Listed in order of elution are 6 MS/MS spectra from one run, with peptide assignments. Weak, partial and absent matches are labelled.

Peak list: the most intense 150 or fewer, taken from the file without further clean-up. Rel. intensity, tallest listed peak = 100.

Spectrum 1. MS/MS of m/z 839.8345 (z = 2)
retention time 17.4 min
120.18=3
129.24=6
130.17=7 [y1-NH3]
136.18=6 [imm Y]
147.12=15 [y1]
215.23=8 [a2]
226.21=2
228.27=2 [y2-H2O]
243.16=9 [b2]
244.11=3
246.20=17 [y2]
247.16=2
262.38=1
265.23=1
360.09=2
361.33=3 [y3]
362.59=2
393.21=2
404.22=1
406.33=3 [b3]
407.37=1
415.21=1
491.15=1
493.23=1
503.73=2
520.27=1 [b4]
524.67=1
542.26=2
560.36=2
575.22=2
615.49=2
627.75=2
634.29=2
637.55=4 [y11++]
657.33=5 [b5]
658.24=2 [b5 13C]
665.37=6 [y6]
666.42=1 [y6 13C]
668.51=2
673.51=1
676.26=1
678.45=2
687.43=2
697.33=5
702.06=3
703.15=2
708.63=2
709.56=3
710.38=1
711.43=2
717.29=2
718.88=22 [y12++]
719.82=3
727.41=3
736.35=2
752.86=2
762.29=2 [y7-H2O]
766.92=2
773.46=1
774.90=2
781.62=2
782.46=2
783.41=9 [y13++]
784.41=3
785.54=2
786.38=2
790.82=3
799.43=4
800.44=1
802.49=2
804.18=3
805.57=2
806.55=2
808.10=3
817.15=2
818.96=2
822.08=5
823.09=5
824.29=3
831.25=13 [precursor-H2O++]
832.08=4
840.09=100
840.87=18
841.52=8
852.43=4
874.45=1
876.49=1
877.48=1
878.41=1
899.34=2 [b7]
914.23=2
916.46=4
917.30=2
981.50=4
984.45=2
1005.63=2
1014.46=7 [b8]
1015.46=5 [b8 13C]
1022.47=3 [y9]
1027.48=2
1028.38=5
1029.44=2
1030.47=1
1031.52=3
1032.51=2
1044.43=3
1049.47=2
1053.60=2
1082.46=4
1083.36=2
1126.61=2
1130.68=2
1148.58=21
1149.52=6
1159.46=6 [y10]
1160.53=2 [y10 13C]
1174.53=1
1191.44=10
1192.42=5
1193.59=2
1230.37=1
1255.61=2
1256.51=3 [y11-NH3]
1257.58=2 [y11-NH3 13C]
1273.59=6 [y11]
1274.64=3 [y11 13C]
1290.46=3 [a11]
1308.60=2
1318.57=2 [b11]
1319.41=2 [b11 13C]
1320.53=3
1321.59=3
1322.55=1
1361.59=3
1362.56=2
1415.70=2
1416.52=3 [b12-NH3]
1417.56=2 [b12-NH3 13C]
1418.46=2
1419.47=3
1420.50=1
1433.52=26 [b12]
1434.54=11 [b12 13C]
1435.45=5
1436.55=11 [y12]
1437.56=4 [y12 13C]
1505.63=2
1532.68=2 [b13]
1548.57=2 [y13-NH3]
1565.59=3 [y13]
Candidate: IEYNDQNDGSC(cam)DVK with a sodium ion in place of a proton (+21.982 Da) (unlocalised), high
Precursor neutral mass: 1677.654 Da

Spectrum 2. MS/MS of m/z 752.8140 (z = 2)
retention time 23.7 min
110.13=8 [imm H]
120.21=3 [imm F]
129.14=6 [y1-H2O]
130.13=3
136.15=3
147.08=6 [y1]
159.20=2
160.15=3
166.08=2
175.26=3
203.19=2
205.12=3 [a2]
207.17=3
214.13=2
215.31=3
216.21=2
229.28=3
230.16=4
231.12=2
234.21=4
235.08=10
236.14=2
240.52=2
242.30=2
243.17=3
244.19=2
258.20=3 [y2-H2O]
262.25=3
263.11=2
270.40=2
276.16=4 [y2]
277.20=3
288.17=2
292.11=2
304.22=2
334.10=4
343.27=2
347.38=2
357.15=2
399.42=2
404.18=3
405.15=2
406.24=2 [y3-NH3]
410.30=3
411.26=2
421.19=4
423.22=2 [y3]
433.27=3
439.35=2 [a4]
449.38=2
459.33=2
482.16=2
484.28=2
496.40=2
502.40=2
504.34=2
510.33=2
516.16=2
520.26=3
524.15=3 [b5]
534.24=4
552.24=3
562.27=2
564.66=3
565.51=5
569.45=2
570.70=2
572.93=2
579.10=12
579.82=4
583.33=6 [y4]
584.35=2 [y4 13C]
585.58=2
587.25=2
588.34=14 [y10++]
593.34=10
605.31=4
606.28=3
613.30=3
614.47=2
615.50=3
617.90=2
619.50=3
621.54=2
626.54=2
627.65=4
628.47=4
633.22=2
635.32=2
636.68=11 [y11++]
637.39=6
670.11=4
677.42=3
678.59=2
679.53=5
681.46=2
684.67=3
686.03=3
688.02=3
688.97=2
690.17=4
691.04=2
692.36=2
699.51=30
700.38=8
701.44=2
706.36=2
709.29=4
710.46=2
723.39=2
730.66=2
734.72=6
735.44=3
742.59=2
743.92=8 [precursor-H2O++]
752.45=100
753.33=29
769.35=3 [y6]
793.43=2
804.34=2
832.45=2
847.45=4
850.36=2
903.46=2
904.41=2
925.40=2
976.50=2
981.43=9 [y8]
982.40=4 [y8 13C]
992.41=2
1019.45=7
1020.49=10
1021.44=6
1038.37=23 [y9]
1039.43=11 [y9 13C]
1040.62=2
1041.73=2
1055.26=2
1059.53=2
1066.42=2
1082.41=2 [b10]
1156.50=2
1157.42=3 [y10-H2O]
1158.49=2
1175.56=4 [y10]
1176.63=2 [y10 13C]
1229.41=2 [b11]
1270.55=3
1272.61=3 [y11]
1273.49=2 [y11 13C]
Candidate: MTPHGPDADC(cam)FEK, very high
Explained intensity: 23%
Precursor neutral mass: 1503.613 Da

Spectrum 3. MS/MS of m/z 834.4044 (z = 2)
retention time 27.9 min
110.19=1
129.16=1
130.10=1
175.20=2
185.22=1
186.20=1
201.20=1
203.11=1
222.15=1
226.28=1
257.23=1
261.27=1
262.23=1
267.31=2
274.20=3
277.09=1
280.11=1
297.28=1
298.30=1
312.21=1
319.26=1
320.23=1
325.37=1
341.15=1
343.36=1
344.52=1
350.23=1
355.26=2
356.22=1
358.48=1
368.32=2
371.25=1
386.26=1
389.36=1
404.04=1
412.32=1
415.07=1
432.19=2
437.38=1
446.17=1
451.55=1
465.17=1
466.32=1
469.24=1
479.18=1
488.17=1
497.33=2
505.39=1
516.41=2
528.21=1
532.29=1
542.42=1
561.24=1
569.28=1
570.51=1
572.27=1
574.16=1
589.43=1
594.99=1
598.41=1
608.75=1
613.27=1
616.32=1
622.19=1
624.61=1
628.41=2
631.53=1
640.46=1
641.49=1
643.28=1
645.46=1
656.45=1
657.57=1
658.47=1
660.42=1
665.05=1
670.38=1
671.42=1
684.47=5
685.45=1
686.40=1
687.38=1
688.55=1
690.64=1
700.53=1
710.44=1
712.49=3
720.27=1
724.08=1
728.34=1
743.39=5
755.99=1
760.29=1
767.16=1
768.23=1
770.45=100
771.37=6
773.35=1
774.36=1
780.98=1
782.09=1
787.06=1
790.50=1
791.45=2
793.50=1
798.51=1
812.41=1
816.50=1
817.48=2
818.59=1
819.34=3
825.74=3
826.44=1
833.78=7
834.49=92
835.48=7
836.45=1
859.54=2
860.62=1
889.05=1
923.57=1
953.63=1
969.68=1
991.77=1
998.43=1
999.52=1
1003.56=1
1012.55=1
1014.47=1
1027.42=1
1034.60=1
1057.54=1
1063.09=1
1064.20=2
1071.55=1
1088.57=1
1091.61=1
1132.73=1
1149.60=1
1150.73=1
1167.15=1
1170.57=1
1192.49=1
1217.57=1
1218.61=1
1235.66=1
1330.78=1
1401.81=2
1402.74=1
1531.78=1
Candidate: unidentified
Precursor neutral mass: 1666.794 Da

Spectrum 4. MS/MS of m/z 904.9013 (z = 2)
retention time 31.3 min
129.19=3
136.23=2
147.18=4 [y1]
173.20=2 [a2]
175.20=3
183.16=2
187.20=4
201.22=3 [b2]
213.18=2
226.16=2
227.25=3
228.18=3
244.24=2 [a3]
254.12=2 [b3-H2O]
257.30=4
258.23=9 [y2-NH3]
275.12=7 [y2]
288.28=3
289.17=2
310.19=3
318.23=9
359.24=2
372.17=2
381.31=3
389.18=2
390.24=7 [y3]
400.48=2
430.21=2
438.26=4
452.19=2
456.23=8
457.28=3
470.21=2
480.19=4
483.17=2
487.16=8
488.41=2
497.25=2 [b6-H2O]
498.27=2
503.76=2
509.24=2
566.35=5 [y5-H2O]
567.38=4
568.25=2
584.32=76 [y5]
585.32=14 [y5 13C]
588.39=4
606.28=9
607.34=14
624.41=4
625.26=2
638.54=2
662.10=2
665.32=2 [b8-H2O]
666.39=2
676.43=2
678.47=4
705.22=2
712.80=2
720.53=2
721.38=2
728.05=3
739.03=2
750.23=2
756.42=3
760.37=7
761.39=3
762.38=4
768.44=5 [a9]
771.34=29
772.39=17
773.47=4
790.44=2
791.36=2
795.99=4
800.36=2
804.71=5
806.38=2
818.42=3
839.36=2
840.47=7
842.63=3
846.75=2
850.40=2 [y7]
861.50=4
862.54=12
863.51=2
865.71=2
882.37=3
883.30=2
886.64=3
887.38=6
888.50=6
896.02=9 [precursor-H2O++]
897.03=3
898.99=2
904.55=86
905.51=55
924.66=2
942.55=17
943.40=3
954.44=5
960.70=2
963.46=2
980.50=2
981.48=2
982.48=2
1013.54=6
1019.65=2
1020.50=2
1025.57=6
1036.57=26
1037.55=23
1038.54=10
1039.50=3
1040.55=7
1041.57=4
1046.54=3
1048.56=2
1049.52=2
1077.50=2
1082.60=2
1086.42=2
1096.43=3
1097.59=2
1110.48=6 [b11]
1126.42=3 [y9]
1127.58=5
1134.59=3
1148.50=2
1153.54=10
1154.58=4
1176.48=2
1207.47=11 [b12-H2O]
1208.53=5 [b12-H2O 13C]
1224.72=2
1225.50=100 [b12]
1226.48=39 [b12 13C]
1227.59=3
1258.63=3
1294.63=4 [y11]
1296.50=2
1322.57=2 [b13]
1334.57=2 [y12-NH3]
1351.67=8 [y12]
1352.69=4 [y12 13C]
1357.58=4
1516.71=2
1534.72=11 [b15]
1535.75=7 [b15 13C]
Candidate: EAAGEGPALYEDPPDQK, carrying a sodium ion in place of a proton (+21.982 Da) at an undetermined site, high
Precursor neutral mass: 1807.788 Da

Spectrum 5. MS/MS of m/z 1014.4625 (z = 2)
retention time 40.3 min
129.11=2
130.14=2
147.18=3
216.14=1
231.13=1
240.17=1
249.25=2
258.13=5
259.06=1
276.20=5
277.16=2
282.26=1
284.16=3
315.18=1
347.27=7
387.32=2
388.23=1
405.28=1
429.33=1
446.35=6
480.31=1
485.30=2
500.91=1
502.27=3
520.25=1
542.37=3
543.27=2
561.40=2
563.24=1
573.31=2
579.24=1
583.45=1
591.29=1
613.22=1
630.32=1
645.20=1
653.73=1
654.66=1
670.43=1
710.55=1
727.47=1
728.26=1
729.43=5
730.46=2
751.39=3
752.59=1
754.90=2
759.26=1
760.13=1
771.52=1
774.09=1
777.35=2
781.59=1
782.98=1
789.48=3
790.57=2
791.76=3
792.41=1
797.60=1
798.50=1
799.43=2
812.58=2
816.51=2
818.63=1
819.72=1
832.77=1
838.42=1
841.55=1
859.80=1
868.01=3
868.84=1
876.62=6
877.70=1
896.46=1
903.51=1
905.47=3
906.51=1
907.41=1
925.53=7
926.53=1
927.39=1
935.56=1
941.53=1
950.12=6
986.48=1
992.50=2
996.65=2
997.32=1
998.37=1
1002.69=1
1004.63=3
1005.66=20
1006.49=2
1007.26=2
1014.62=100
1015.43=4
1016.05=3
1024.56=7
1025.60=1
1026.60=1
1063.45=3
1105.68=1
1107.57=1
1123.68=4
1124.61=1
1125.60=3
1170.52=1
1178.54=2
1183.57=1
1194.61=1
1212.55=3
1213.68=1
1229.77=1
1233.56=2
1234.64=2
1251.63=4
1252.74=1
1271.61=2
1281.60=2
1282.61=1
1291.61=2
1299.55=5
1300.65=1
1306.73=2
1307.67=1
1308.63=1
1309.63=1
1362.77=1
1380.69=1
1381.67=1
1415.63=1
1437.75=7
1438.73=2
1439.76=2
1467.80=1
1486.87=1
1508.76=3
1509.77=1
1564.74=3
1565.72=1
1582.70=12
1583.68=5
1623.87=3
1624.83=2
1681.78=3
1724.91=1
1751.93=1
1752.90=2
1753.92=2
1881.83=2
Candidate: none found
Precursor neutral mass: 2026.910 Da

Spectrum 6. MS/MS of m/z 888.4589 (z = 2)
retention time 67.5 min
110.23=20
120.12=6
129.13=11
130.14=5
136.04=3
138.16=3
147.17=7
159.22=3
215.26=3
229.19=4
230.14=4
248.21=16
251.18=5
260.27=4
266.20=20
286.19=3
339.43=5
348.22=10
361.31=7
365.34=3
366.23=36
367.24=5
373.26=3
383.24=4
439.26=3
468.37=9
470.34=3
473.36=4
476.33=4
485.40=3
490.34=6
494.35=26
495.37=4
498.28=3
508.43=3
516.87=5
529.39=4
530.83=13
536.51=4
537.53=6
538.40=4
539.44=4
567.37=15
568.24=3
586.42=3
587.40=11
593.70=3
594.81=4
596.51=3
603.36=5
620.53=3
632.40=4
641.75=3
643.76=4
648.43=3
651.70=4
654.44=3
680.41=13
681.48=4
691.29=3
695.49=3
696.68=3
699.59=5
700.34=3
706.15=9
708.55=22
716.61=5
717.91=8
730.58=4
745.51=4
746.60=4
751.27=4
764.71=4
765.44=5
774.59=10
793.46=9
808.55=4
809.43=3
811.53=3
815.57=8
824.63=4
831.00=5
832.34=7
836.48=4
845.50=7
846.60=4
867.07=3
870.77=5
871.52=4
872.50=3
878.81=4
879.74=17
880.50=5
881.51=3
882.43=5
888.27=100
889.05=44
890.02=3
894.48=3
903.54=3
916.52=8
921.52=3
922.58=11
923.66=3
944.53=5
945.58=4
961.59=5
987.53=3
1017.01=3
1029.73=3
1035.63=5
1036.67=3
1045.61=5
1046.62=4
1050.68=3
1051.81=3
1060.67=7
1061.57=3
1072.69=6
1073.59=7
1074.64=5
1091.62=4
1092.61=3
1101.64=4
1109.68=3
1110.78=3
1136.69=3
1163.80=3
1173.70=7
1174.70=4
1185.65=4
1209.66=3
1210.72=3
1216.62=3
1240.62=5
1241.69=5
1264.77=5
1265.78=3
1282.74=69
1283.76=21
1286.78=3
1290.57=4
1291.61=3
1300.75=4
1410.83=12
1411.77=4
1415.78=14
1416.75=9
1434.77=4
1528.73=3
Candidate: unidentified
Precursor neutral mass: 1774.903 Da

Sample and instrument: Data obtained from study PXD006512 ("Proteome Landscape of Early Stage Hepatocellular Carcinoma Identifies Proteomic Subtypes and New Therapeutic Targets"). The biological source of the sample is Homo sapiens. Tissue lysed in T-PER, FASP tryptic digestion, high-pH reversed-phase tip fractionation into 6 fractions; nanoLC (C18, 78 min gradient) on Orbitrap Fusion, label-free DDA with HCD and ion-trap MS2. Digestion protease: trypsin. The fragmentation method was HCD, and the measurements were made on Orbitrap Fusion. Fragment m/z values are accurate only to about 0.5.